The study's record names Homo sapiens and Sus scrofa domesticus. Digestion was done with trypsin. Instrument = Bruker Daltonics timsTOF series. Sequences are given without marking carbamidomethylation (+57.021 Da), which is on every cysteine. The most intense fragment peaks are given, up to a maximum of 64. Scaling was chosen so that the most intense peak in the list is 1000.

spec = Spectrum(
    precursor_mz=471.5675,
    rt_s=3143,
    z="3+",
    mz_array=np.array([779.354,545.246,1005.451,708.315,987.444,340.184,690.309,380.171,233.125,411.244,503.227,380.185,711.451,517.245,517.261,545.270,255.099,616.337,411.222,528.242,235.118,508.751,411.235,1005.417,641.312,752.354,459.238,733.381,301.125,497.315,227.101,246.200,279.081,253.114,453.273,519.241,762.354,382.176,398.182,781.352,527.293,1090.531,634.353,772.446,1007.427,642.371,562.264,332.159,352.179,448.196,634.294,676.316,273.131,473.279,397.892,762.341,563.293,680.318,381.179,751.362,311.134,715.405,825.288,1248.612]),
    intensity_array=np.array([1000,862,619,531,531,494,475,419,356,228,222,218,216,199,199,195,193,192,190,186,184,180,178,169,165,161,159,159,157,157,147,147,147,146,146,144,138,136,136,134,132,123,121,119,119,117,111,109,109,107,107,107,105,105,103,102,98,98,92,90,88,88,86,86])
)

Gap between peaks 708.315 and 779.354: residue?
The spacing of 71.039 matches alanine (A), whose residue mass is 71.037.

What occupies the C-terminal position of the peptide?
That is tyrosine (Y).

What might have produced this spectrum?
{"HPYFYAPELLY": "99%"}

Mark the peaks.
634.353,y5
235.118,b2
398.182,b3
545.246,b4
273.131,b4²⁺
708.315,b5
779.354,b6
1005.451,b8
503.227,b8²⁺
616.337,y5-H2O
380.171,b3-H2O
690.309,b5-H2O
381.179,b6-H2O²⁺
987.444,b8-H2O
680.318,a5
751.362,a6
227.101,internal PE
332.159,internal YAP
382.176,internal FYA
411.222,internal APEL
453.273,internal PELL

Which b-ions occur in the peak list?
b2, b3, b4, b5, b6 and b8.